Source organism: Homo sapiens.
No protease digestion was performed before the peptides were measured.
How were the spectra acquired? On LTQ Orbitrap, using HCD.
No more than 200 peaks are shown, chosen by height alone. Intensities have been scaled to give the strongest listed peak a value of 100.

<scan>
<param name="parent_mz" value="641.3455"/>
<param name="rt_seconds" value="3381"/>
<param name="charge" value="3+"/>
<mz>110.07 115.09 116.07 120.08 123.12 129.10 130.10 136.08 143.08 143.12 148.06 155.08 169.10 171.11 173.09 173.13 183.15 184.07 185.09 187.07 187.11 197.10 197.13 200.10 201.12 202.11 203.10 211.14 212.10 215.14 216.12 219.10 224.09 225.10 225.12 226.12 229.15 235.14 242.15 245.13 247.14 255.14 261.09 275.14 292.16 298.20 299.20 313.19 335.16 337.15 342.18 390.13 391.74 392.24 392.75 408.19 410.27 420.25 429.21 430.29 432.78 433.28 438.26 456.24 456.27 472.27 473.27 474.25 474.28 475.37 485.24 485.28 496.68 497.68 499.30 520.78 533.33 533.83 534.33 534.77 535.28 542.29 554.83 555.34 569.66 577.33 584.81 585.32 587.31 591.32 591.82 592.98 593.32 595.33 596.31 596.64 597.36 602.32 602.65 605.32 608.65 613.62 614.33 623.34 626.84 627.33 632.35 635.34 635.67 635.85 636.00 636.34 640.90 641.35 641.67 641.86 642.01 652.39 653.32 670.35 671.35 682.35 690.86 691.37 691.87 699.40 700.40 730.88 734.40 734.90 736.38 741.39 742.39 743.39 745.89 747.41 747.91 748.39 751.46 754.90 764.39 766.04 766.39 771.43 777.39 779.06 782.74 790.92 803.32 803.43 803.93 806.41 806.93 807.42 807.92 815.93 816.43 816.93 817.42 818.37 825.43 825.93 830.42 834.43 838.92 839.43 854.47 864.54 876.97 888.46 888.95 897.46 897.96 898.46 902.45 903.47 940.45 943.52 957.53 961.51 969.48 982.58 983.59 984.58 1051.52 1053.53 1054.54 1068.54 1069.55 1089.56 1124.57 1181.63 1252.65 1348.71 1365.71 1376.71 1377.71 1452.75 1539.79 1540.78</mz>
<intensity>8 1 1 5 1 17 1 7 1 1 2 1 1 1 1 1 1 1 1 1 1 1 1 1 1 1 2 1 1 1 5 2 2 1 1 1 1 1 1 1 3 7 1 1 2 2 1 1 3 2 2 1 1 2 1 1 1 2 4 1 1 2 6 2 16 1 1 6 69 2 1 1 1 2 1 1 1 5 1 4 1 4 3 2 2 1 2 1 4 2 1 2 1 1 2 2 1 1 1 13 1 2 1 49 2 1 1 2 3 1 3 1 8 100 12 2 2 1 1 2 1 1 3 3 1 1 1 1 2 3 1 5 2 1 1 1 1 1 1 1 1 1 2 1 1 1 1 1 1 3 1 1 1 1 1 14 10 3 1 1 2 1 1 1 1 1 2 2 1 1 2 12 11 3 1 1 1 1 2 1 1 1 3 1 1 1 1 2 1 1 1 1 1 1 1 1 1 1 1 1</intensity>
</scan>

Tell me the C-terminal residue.
Valine (V).

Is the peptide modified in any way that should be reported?
No.

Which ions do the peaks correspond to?
y2 +HV	255.14
y3 +S	342.18
y4 +S	429.21
y5 +I	542.29
y6 +Q	670.35
y7 +A	741.39
y8 +I	854.47
y14++	734.40
y15++ +Y	815.93
y16++ +Y	897.46
b2 +KY	292.16
b8	969.48
b8++	485.24
b9 +V	1068.54
b9++	534.77
b10 +I	1181.63
b10++	591.32
b11 +A	1252.65
b11++	626.84
b12++ +Q	690.86
b13++ +I	747.41
b14++ +S	790.92
b15++ +S	834.43
y6-NH3	653.32
y15-H2O++	806.93
y15-NH3++	807.42
y16-H2O++	888.46
y16-NH3++	888.95
b2-NH3	275.14
b9-NH3	1051.52
b12-NH3++	682.35
b15-H2O++	825.43
prec-NH3+++	635.67
prec++	961.51
internal-IAQ	313.19
Imm-H	110.07
Imm-Y	136.08
b9++ 13C	535.28
prec-NH3+++ 13C	636.00
prec-NH3+++ 13C2	636.34
y6 13C	671.35
b12++ 13C	691.37
b12++ 13C2	691.87
y14++ 13C	734.90
y7 13C	742.39
y7 13C2	743.39
b13++ 13C	747.91
y15-NH3++ 13C	807.92
y15++ 13C	816.43
y15++ 13C2	816.93
b15-H2O++ 13C	825.93
y16++ 13C	897.96
y16++ 13C2	898.46
b9 13C	1069.55

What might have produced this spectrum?
KYYGTREAVIAQISSHV [0.99]

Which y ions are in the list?
y2, y3, y4, y5, y6, y7, y8, y14, y15 and y16.

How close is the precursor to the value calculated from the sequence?
m/z calculated: 641.3425. Resulting error: +4.6 ppm.

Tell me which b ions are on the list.
b2, b8, b9, b10, b11, b12, b13, b14 and b15.